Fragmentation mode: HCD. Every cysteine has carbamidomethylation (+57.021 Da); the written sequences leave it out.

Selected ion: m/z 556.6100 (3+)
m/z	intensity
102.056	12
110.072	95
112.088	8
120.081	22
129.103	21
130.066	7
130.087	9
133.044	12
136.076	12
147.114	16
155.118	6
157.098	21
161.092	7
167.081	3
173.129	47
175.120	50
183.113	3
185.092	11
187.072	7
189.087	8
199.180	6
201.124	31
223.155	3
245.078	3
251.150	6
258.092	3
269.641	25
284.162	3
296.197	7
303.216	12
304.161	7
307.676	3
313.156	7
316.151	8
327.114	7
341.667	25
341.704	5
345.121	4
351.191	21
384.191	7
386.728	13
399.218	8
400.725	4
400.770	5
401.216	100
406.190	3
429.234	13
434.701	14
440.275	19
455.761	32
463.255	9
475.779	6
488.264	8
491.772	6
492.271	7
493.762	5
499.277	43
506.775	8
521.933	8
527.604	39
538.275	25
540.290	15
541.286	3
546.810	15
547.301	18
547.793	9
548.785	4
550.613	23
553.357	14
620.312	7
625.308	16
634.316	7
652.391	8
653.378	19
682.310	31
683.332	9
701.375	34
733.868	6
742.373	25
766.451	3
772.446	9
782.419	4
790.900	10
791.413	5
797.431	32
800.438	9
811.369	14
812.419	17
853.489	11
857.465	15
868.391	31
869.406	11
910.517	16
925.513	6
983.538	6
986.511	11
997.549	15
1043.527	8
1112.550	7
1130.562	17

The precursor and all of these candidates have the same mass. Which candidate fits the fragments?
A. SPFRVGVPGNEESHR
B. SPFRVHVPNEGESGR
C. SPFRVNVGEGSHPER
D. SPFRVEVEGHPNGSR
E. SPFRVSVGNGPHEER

C; SPFRVNVGEGSHPER. In terms of matched b and y ions, the counts are 5 for A, 5 for B, 27 for C, 5 for D and 6 for E.

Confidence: 90%
Fragment annotation: 102.056 (imm. E); 110.072 (imm. H); 112.088 (imm. R-NH3); 120.081 (imm. F); 157.098 (a2); 167.081 (b2-H2O); 175.120 (y1); 185.092 (b2); 187.072 (internal GE); 269.641 (y4 2+); 304.161 (y2); 313.156 (y5 2+); 341.667 (y6 2+); 351.191 (b6 2+); 384.191 (y3-NH3); 400.725 (b7 2+); 401.216 (y3); 406.190 (y7 2+); 429.234 (b8 2+); 434.701 (y8 2+); 488.264 (b4); 493.762 (b9 2+); 527.604 (y14 3+); 538.275 (y4); 550.613 (precursor-H2O 3+); 625.308 (y5); 634.316 (b12 2+); 701.375 (b6); 733.868 (y13-NH3 2+); 742.373 (y13 2+); 772.446 (a7); 790.900 (y14 2+); 800.438 (b7); 811.369 (y7); 857.465 (b8); 868.391 (y8); 986.511 (b9); 1043.527 (b10); 1112.550 (b11-H2O); 1130.562 (b11)